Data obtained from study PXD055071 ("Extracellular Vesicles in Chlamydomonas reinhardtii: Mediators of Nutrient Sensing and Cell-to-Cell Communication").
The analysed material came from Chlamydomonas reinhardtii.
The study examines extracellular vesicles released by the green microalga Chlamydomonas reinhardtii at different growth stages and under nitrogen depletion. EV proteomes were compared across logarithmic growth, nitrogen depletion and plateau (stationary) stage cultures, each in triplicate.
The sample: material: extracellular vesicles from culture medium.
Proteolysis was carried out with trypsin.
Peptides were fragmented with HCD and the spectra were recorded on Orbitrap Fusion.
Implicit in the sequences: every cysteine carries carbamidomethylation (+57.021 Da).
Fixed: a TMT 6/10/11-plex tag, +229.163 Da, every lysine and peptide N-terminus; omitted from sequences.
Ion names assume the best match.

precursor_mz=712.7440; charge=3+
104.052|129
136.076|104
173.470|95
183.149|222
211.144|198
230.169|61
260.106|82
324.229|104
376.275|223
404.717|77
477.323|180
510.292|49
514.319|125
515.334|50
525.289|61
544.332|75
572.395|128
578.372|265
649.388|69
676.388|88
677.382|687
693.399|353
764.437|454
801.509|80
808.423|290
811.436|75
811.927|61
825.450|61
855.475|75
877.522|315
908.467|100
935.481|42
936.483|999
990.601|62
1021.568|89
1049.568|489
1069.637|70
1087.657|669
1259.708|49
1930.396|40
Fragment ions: immonium M 104.052 | immonium Y 136.076 | IP-CO internal 183.149 | IP internal 211.144 | cleaved tag 230.169 | MQ internal 260.106 | IPI internal 324.229 | y1 376.275 | y2 477.323 | PILAD internal 510.292 | b4 514.319 | y8²⁺ 544.332 | y3 578.372 | a5 649.388 | b5 677.382 | y4 693.399 | y5 764.437 | b6 808.423 | y6 877.522 | b7 936.483 | y7 990.601 | a8 1021.568 | b8 1049.568 | y8-H2O 1069.637 | y8 1087.657 | b10 1259.708
Candidates, best first:
#1 GGLGYMQIPILADTTK (confidence 99%)
Modified residues: only the fixed ones
Chemical formula: C91[13C]8H164N20[15N]2O27S
Calculated mass: 2135.2066 Da
Error: +1.7 ppm
Stretches of unproven order: G1-G4